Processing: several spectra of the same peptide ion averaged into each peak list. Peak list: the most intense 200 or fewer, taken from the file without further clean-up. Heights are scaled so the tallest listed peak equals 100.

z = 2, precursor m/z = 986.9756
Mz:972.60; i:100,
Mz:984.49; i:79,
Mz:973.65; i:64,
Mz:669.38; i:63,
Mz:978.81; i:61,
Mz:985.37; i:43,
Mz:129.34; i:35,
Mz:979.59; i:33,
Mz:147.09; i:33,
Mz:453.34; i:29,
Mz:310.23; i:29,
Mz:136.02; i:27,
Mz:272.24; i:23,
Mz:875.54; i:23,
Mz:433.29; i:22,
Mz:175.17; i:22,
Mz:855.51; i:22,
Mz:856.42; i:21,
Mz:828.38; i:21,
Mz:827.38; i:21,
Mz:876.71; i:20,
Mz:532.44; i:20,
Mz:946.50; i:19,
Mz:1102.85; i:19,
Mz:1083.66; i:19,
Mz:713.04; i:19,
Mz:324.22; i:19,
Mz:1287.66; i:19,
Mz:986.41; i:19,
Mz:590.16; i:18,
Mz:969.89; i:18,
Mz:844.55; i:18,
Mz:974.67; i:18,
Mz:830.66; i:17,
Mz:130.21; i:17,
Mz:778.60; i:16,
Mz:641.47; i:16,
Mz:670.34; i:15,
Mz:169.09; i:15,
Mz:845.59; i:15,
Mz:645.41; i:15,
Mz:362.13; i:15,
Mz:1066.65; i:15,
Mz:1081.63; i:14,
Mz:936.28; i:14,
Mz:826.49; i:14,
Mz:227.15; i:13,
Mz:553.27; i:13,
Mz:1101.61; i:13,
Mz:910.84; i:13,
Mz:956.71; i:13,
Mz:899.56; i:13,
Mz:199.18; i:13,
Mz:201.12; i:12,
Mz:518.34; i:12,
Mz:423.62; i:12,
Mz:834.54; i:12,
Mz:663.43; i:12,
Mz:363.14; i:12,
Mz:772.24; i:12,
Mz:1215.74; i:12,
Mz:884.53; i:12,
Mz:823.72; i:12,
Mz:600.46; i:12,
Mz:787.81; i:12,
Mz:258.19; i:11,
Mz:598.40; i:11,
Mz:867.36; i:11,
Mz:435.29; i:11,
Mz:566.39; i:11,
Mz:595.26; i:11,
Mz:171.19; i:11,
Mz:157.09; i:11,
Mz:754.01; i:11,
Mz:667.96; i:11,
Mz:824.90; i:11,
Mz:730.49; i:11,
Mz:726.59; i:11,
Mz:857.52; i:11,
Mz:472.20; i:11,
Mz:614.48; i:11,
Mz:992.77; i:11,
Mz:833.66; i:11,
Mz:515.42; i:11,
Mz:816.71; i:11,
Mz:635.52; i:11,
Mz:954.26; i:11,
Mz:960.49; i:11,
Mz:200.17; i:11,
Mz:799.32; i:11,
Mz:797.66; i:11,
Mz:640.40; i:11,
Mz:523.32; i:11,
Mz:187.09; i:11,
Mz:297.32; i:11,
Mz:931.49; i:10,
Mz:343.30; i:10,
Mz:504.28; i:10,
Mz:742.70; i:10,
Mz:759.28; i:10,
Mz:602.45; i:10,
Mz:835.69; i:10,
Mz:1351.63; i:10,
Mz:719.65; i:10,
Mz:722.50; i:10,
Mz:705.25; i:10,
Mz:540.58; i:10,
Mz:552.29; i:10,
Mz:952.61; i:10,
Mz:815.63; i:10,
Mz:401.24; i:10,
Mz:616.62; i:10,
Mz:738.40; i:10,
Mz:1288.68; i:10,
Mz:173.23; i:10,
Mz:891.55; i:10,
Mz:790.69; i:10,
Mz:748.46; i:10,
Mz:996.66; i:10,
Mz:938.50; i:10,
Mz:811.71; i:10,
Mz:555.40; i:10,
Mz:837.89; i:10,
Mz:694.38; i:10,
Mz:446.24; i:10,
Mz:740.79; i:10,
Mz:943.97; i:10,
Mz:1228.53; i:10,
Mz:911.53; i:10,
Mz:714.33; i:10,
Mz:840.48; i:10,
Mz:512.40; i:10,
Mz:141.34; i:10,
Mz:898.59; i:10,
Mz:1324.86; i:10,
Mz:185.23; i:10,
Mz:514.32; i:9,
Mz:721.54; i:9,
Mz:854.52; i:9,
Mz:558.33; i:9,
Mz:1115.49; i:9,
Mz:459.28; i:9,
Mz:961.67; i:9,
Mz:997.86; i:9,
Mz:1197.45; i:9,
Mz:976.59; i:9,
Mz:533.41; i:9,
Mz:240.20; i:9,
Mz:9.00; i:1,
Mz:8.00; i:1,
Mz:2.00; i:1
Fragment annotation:
y1-H2O: 129.34
Y immonium: 136.02
y1: 147.09
b2-NH3: 199.18
y2: 310.23
b3-NH3: 362.13
b4-NH3: 433.29
b5-NH3: 532.44
b5-NH3 isotope: 533.41
y4: 552.29
b6-NH3: 669.38
b6-NH3 isotope: 670.34
y6: 778.60
a7: 844.55
b7-H2O: 854.52
b7-NH3: 855.51
y7: 875.54
y8: 972.60
y8 isotope: 973.65
b8-NH3: 984.49
b8-NH3 isotope: 985.37
y9: 1101.61
y10: 1287.66
y10 isotope: 1288.68
Possible identities: {"QSYAVHWEPPPEEIYK": "99%"}
Modifications: none; Molecular formula: C93H129N21O27; Order not shown by the fragments: Q1-H6, P11-E12, E13-I14

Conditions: The sample material stems from Zea mays. Ion dissociation was performed by HCD. Low-resolution MS/MS; allow 0.5 m/z on fragment masses.